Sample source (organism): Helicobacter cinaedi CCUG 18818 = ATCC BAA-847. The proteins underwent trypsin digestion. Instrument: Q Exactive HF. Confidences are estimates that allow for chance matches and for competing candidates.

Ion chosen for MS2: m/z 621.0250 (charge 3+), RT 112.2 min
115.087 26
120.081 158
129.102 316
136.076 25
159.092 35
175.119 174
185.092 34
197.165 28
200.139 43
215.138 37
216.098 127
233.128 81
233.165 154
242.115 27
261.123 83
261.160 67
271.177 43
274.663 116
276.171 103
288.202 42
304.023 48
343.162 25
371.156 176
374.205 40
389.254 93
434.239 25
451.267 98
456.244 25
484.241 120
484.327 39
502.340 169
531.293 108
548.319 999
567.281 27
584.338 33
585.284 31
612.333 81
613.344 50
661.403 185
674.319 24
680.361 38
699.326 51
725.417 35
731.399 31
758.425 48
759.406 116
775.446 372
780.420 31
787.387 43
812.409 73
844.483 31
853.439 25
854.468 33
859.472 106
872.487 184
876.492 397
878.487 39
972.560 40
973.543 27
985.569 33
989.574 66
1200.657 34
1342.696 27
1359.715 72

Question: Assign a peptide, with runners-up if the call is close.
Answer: IFKIPSGEITNLPYLR
Probability: 0.99

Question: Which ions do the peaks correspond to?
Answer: 175.119 [y1], 288.202 [y2], 451.267 [y3], 548.319 [y4], 274.663 [y4²⁺], 661.403 [y5], 775.446 [y6], 876.492 [y7], 989.574 [y8], 1359.715 [y12], 680.361 [y12²⁺], 261.160 [b2], 389.254 [b3], 502.340 [b4], 872.487 [b8], 985.569 [b9], 1200.657 [b11], 271.177 [y2-NH3], 434.239 [y3-NH3], 531.293 [y4-NH3], 758.425 [y6-NH3], 859.472 [y7-NH3], 1342.696 [y12-NH3], 484.327 [b4-H2O], 854.468 [b8-H2O], 233.165 [a2], 185.092 [int(PS)], 215.138 [int(IT)], 216.098 [int(TN)], 233.128 [int(PY-CO)], 242.115 [int(PSG)], 261.123 [int(PY)], 276.171 [int(FK)], 371.156 [int(PSGE)], 374.205 [int(LPY)], 484.241 [int(PSGEI)], 585.284 [int(PSGEIT)], 120.081 [imm(F)], 136.076 [imm(Y)]

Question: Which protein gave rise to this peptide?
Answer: N-acetylneuraminate synthase (neuB, A0AAI8MNA6), residues 116 to 131.

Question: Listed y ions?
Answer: y1, y2, y3, y4, y5, y6, y7, y8 and y12.